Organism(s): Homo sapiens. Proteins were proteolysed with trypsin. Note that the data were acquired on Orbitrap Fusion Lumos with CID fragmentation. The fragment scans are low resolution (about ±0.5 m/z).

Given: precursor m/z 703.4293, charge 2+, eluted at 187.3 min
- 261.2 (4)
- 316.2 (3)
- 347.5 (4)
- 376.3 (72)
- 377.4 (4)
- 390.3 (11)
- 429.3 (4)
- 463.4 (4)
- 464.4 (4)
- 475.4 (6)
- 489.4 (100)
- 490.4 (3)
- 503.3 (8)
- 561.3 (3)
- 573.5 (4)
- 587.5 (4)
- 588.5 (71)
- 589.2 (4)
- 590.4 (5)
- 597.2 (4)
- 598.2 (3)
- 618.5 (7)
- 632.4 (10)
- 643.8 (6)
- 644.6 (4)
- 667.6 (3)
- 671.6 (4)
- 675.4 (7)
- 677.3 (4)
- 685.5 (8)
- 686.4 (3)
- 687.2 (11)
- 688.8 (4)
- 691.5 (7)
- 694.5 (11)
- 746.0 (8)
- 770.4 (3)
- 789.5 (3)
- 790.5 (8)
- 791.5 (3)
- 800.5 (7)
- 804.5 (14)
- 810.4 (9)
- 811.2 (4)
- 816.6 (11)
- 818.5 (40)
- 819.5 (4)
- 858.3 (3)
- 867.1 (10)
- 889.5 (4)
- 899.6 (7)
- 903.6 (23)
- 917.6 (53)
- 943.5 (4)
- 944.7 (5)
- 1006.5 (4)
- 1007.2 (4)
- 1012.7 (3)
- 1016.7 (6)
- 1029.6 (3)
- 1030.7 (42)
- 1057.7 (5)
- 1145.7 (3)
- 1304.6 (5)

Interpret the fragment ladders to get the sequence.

The precursor ion (m/z 703.4293, charge 2+) has a neutral mass of 1404.844 Da.

y series, C-terminal residue first, counted from water plus a proton (19.018):
y1 376.3: +357.3 = K(+229.16)
y2 489.4: +113.1 = L/I
y3 588.5: +99.1 = V
y5 816.6: +228.1 = a gap that fits D + L/I, or E + V, or M + P, or N + N (order open)
y6 903.6: +87.0 = S
y7 1016.7: +113.1 = L/I
y8 1145.7: +129.0 = E
The gap from the last y ion to the whole peptide (MH+) is 260.2, which corresponds to a gap that fits E + M, or F + L/I, or L/I + M(+15.99), or P + Y (order open)

Start at 1.007 (a proton) and follow the b series from the N-terminus:
b2 261.2: +260.2 = a gap that fits E + M, or F + L/I, or L/I + M(+15.99), or P + Y (order open)
b3 390.3: +129.1 = E
b4 503.3: +113.0 = L/I
b5 590.4: +87.1 = S
b7 818.5: +228.1 = a gap that fits D + L/I, or E + V, or M + P, or N + N (order open)
b8 917.6: +99.1 = V
b9 1030.7: +113.1 = L/I
Remainder from the last b ion to MH+ minus water: 357.1 = K(+229.16)

The steps fix <gap 260.2>ELS<gap 228.1>VLK[TMT6plex], where a mass stands for residues that they leave open. Each L may be isoleucine.

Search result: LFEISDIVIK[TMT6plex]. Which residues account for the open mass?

The gap of 260.2 is LF, calculated 260.152.
The gap of 228.1 is DI, calculated 228.111.
Total: 1404.843 Da calculated, 1404.844 Da from the precursor.

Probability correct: 99%
Fragment assignments:
376.3 → y1
489.4 → y2
588.5 → y3
816.6 → y5
903.6 → y6
1016.7 → y7
1145.7 → y8
261.2 → b2
390.3 → b3
503.3 → b4
590.4 → b5
818.5 → b7
917.6 → b8
1030.7 → b9
800.5 → b7-H2O
899.6 → b8-H2O
1012.7 → b9-H2O
475.4 → a4
790.5 → a7
694.5 → prec-H2O++
377.4 → y1 isotope
490.4 → y2 isotope
819.5 → b7 isotope